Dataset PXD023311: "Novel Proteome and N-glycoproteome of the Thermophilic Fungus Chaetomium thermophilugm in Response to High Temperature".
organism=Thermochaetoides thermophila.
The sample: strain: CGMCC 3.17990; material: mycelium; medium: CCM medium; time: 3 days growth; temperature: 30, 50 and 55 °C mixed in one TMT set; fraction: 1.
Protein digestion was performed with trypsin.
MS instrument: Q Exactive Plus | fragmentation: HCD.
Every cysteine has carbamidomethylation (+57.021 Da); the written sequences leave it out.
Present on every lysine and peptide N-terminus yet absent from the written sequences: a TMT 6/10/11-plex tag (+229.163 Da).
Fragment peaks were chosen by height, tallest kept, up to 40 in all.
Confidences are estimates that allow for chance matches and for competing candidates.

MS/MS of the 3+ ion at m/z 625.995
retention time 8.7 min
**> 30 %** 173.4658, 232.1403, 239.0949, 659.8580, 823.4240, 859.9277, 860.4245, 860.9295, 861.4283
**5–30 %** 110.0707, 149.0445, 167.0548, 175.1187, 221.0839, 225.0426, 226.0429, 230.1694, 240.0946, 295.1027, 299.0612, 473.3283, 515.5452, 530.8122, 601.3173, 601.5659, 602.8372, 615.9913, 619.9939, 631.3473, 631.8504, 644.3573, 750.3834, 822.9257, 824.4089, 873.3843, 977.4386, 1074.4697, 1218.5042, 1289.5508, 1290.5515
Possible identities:
1. KAGSGGSGGSGGPGGN(deam)GR | very strong
Matched intensity: 36%
Backbone bonds with an ion: 10 of 17
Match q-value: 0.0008
Organism: Chaetomium thermophilum
Precursor neutral mass: 1874.963 Da
Ions assigned:
  175.1187 y1+
  230.1694 whole tag
  232.1403 y2+
  530.8122 b8++
  602.8372 b10++
  619.9939 prec-H2O+++
  631.3473 b11++
  631.8504 b11++ isotope
  659.8580 b12++
  822.9257 b16++
  823.4240 b16++ isotope
  873.3843 y11+
  1074.4697 y14+
  1218.5042 y16+
  1289.5508 y17+
  1290.5515 y17+ isotope